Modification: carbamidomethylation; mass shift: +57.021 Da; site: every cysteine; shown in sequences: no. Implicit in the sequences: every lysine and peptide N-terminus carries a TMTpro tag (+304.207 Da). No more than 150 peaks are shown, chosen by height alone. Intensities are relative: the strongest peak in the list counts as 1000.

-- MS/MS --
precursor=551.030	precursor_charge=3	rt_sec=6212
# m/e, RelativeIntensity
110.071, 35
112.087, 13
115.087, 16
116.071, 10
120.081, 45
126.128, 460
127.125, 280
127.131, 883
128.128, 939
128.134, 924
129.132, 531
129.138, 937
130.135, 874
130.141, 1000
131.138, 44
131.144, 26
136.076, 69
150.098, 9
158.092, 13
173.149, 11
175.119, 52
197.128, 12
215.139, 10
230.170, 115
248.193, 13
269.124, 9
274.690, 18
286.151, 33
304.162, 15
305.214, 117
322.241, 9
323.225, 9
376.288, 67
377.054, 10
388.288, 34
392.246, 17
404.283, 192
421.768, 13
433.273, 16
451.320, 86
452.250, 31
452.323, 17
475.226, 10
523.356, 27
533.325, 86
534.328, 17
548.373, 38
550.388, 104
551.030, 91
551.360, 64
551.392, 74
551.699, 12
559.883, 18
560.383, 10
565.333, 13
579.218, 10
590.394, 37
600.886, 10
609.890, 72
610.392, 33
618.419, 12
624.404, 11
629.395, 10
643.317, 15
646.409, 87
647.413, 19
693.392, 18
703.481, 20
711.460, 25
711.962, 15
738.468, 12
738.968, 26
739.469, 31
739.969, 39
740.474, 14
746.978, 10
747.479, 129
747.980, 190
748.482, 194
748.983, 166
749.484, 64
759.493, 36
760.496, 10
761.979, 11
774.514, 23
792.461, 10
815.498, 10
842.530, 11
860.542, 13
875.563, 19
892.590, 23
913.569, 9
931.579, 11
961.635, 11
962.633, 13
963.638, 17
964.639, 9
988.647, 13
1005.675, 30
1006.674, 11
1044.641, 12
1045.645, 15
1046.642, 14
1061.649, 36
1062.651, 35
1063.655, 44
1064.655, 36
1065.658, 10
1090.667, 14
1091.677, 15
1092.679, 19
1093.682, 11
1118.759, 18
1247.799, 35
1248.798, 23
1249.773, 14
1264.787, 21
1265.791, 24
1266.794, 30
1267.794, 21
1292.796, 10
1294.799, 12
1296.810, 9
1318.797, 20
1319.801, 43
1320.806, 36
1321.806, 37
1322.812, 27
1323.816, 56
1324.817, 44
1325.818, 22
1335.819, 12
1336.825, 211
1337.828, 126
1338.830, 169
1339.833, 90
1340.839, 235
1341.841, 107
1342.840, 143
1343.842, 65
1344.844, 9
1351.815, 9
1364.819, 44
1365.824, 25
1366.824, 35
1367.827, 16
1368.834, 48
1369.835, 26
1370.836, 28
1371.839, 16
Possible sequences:
1) VEILTALRK - almost certain
Modified residues: only the fixed ones
Calculated monoisotopic mass: 1650.0689 Da
Matched intensity: 66%
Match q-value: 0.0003
Source protein: Protein LZIC (LZIC, Q8WZA0)
Protein positions: 132-140
Organism: Homo sapiens
Fragment annotation: y1 (451.320); y5 (892.590); y6 (1005.675); y7 (1118.759); y7^2 (559.883); y8 (1247.799); y8^2 (624.404); b1 (404.283); b2 (533.325); b3 (646.409); b4 (759.493); b5 (860.542); b6 (931.579); b8^2 (600.886); y2-17 (590.394); y3-17 (703.481); y4-17 (774.514); y5-17 (875.563); y6-17 (988.647); b5-18 (842.530); b6-18 (913.569); a1 (376.288); a3 (618.419); parent^3 (551.030); R-17 immonium (112.087); whole tag (305.214); reporter (126.128); reporter (127.125); reporter (127.131); reporter (128.128); reporter (128.134); reporter (129.132); reporter (129.138); reporter (130.135); reporter (130.141); reporter (131.138); reporter (131.144); y1 iso1 (452.323); b2 iso1 (534.328); parent^3 iso1 (551.360); parent^3 iso2 (551.699); y7^2 iso1 (560.383); b3 iso1 (647.413); b4 iso1 (760.496); y6 iso1 (1006.674); y8 iso1 (1248.798)

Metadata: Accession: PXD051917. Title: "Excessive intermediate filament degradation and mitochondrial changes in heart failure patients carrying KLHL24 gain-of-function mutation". Species: Homo sapiens. Protease used: trypsin. Measured on Orbitrap Exploris 480 (HCD).